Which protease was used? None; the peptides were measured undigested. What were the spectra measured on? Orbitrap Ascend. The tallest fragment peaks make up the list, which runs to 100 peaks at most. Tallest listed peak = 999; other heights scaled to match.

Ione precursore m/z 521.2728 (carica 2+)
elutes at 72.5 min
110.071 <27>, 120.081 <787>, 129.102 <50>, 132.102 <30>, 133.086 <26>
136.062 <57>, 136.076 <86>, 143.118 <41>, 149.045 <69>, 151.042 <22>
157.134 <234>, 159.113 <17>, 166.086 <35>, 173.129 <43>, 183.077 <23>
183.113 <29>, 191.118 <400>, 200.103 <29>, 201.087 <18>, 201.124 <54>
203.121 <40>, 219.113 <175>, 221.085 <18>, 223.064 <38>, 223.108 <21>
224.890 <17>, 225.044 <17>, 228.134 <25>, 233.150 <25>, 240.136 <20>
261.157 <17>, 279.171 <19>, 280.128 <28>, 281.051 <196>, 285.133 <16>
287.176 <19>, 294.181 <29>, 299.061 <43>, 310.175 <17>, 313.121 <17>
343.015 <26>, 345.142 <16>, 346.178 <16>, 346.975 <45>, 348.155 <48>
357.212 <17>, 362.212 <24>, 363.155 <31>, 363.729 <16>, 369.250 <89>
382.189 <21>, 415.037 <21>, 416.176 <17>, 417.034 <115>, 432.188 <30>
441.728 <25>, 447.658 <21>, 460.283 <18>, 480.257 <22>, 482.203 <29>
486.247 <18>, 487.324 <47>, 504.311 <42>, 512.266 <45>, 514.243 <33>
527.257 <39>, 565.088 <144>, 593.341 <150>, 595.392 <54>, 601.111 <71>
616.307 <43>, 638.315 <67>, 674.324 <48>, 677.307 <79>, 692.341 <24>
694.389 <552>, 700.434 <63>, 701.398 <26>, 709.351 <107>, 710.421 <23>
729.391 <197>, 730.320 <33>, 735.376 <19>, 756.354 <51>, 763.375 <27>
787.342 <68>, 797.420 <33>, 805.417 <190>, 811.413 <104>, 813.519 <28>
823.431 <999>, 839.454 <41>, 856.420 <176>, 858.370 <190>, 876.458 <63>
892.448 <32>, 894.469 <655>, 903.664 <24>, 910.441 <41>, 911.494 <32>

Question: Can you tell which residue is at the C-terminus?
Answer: Leucine or isoleucine, written L/I.

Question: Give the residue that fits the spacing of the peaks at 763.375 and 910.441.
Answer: Difference 147.066, in line with phenylalanine (F) (residue mass 147.068).

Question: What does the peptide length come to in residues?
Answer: It contains 9 residues.

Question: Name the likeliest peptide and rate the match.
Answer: FAETGRTFL - 0.99

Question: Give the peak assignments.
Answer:
y7	823.431
immonium F	120.081
y8	894.469
y6	694.389
a2	191.118
y7-H2O	805.417
b2	219.113
y5	593.341
y8-H2O	876.458
b3	348.155
p-H2O++	512.266
b8	910.441
y1	132.102
b7	763.375
int. AE-H2O	183.077
b7++	382.189
y2	279.171
a7	735.376
int. AE	201.087

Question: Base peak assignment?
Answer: The peak at m/z 823.431 is y7: the last 7 residues (ETGRTFL), charge 1+.

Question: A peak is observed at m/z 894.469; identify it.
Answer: Assignment for m/z 894.469: y8, i.e. the last 8 residues (AETGRTFL), charge 1+.

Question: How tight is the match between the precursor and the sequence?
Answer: Expected m/z 521.2718; deviation +1.9 ppm.

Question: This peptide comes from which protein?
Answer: Chaperonin-containing T-complex member BBS12 (BBS12, Q6ZW61), residues 22 to 30.